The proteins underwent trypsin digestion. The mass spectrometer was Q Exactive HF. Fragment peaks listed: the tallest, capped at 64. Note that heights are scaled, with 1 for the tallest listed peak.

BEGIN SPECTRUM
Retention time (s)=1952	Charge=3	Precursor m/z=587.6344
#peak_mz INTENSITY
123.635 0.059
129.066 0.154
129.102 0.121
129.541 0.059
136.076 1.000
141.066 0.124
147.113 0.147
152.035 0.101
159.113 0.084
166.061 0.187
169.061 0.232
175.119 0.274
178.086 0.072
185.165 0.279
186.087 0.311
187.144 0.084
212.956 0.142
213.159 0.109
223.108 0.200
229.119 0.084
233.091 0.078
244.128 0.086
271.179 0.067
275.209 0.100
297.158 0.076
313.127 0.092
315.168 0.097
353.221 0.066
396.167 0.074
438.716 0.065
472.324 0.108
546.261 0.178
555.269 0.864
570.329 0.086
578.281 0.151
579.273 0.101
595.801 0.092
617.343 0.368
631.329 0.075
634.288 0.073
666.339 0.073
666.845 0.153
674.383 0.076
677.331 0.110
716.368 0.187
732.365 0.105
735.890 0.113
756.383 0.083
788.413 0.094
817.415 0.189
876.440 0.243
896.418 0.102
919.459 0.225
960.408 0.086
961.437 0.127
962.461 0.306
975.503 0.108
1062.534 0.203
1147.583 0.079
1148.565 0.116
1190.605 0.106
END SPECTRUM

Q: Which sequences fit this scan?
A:
* GQGSVALSVTQ(+0.98)DPAC(+71.04)KK, 0.95

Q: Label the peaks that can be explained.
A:
| m/z | ion |
|---|---|
| 147.113 | y1 |
| 275.209 | y2 |
| 617.343 | y5 |
| 732.365 | y6 |
| 962.461 | y8 |
| 1148.565 | y10 |
| 631.329 | y11++ |
| 666.845 | y12++ |
| 716.368 | y13++ |
| 788.413 | y15++ |
| 186.087 | b2 |
| 129.102 | y1-H2O |
| 169.061 | b2-NH3 |
| 244.128 | internal GSV |
| 315.168 | internal GSVA |

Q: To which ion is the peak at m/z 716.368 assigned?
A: The ion y13++ gives the peak at m/z 716.368; it corresponds to the last 13 residues (VALSVTQDPACKK), charge 2+.

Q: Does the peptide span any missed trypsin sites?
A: The chain stayed uncut after K16, which makes 1.

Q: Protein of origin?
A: 3-hydroxyanthranilate 3,4-dioxygenase (HAAO, Q0VCA8), residues 267 to 283.

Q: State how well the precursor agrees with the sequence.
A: Error in ppm: +2.2 (calculated m/z 587.6331).